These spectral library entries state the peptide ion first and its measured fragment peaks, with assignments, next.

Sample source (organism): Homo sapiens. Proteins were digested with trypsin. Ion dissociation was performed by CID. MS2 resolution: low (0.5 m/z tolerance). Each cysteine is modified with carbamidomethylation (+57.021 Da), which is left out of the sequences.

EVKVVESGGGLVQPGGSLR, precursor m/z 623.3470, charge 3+
187.1	7	?
215.1	8	?
293.7	10	y6++
343.1	33	b6++
357.8	7	y7++
456.2	44	b4+
457.2	9	b4+ 13C
463.7	6	?
492.3	6	y10++
521.0	8	y11++
538.4	10	b5-NH3+
547.0	12	?
549.5	32	y12++
552.2	41	?
555.4	44	b5+
556.4	20	b5+ 13C
560.4	6	?
567.1	8	?
573.3	11	?
577.6	7	?
586.3	100	y6+
587.3	25	y6+ 13C
588.4	7	?
593.1	38	y13++
593.9	7	?
599.3	14	?
600.3	6	?
601.3	8	?
604.6	11	?
605.3	7	?
606.2	8	?
611.7	17	?
614.2	21	?
615.1	6	?
617.8	8	?
642.0	13	b13++
648.5	8	y14-H2O++
655.3	7	?
656.4	6	?
657.6	99	y14++
658.5	9	?
663.5	6	?
684.3	22	b6+
707.1	69	y15++
707.9	26	?
718.4	8	?
728.4	17	?
729.5	11	?
763.7	55	?
764.5	16	?
765.1	9	?
770.3	8	?
771.4	15	b7+
772.4	7	b7+ 13C
811.2	6	?
819.2	7	?
821.2	8	?
822.3	7	?
827.7	58	?
828.6	19	?
841.7	9	?
842.5	12	?
1154.6	22	b12+
1155.6	17	b12+ 13C
Confidence in the match: 0.99

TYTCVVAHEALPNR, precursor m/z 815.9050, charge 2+
281.1	14	?
355.0	57	?
356.1	31	?
369.0	18	?
386.2	51	y3+
499.3	36	y4+
516.3	15	?
570.4	41	y5+
607.3	16	b5-H2O+
651.6	20	?
654.3	28	?
667.5	17	?
674.6	17	?
684.3	26	?
686.0	21	?
699.3	35	y6+
705.0	17	?
706.2	26	b6-H2O+
740.4	25	?
757.2	25	?
760.2	19	?
768.5	17	?
769.7	14	?
770.9	14	?
772.3	14	?
775.7	28	?
776.4	17	?
777.5	20	b7-H2O+
778.5	16	?
787.4	18	?
788.1	19	?
793.7	17	?
795.3	17	b7+
797.5	22	?
798.5	16	?
804.0	29	?
806.9	61	precursor-H2O++
836.4	96	y7+
837.4	14	y7+ 13C
871.8	18	?
877.9	16	?
907.5	65	y8+
908.6	25	y8+ 13C
911.0	14	?
929.8	29	?
932.3	17	b8+
941.6	20	?
944.2	16	?
952.8	14	?
976.5	20	?
1006.5	100	y9+
1007.6	19	y9+ 13C
1020.5	41	?
1021.4	24	?
1028.7	17	?
1061.5	27	b9+
1105.5	29	y10+
1121.5	31	?
1122.6	20	?
1132.4	38	b10+
1133.5	16	b10+ 13C
1245.7	76	b11+
1246.5	31	b11+ 13C
1456.5	17	b13+
Confidence in the match: 0.99